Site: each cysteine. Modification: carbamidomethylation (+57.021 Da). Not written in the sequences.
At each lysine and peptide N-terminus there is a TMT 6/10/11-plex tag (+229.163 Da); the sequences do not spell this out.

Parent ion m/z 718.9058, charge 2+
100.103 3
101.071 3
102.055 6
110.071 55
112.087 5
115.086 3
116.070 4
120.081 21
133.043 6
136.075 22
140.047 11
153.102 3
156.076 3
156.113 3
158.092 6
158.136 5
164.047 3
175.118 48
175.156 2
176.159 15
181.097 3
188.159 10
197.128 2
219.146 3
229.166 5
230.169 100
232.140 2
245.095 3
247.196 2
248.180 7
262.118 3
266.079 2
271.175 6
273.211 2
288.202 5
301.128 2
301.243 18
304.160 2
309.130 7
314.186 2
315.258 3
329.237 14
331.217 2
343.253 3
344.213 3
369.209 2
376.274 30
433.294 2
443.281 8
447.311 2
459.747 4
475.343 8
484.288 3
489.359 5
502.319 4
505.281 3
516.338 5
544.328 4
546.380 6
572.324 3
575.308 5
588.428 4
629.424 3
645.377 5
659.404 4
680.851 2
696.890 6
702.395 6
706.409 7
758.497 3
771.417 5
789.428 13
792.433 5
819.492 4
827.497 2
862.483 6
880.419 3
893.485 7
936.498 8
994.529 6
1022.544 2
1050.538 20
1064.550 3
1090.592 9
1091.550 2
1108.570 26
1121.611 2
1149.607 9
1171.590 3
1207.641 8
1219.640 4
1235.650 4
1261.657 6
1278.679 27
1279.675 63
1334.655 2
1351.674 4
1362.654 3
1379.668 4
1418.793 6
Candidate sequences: {"VNTTGSFNVIR": 0.99}
Mods: only the fixed ones | Formula: C60[13C]4H106N17[15N]O19 | Monoisotopic mass: 1435.7986 Da | Mass error: -1.1 ppm | Share of listed intensity explained: 43% | Cleavages seen: 10 of 10 | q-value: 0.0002 | Taxon: Nematostella vectensis | Measured neutral mass: 1435.797 Da | Residues whose order the peaks leave open: none
Annotation:
Imm-R-NH3 112.087
Imm-F 120.081
y1-NH3 158.092
y1 175.118
whole tag 230.169
y2-NH3 271.175
y2 288.202
a1 301.243
b1 329.237
b2 443.281
y4-NH3 484.288
a3 516.338
b3 544.328
b4 645.377
b5 702.395
b6-H2O 771.417
b6 789.428
y7 792.433
y8 893.485
b7 936.498
y9 994.529
a8 1022.544
b8 1050.538
y10-NH3 1091.550
y10 1108.570
a9 1121.611
b9 1149.607

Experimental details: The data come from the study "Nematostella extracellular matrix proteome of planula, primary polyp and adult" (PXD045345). The sample under study is from Nematostella vectensis. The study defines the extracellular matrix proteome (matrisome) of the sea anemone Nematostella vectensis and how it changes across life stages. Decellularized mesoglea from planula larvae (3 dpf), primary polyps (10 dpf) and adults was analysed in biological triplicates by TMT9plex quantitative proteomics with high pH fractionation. Sample details: material: decellularized mesoglea (extracellular matrix). Digestion enzyme: trypsin. Instrument used: Q Exactive.